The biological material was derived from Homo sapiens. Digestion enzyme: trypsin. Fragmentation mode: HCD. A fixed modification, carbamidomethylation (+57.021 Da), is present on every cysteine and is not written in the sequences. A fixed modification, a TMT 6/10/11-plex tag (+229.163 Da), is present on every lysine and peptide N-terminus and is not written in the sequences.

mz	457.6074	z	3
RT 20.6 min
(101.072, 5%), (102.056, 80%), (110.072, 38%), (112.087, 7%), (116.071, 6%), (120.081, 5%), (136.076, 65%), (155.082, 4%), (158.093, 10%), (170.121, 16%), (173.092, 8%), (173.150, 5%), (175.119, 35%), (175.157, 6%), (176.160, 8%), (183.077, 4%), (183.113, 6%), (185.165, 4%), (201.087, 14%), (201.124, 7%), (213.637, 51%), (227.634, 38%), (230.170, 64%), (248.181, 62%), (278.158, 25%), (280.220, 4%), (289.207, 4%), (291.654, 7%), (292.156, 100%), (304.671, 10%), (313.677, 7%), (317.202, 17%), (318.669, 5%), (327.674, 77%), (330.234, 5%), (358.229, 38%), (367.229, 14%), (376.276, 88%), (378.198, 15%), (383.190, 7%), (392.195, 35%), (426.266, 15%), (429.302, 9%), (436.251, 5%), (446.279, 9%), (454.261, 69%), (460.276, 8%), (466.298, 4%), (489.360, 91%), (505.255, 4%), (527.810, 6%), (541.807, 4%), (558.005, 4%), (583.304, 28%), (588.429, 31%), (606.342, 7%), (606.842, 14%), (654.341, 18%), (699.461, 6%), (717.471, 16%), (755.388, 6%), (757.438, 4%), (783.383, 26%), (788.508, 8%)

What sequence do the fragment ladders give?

Precursor m/z 457.6074 at 3+ works out to 1369.800 Da neutral mass.

Beginning at water plus a proton (19.018), read the y ions from the C-terminus:
y1 376.276: +357.258 = K(+229.16)
y2 489.360: +113.084 = L/I
y3 588.429: +99.069 = V
y4 717.471: +129.042 = E
y5 788.508: +71.037 = A
Whole peptide (MH+) minus the last y ion: 582.30 = residues left unassigned

b ladder from the N-terminus, baseline proton = 1.007:
b1 317.202: +316.195 = S with the terminal +229.16
b2 454.261: +137.059 = H
b3 583.304: +129.043 = E
b4 654.341: +71.037 = A
b5 783.383: +129.042 = E
From the end of the b ladder to the whole peptide (MH+, less water): 569.41 = residues left unassigned

The sequence assigned to this spectrum is SHEAEVLK, and its computed mass is 1369.797 Da. Note that the steps do not separate L from I.

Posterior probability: 0.99
Peak annotations:
immonium E: 102.056
immonium H: 110.072
internal-EA-CO: 173.092
internal-EA-H2O: 183.077
internal-EA: 201.087
b2^2+: 227.634
tag ion: 230.170
a1: 289.207
b3^2+: 292.156
b1: 317.202
b4-H2O^2+: 318.669
b4^2+: 327.674
y1: 376.276
b5-H2O^2+: 383.190
b5^2+: 392.195
a2: 426.266
b2-H2O: 436.251
b2: 454.261
y2: 489.360
y7^2+: 527.810
b3: 583.304
y3: 588.429
b4: 654.341
y4-H2O: 699.461
y4: 717.471
a5: 755.388
b5: 783.383
y5: 788.508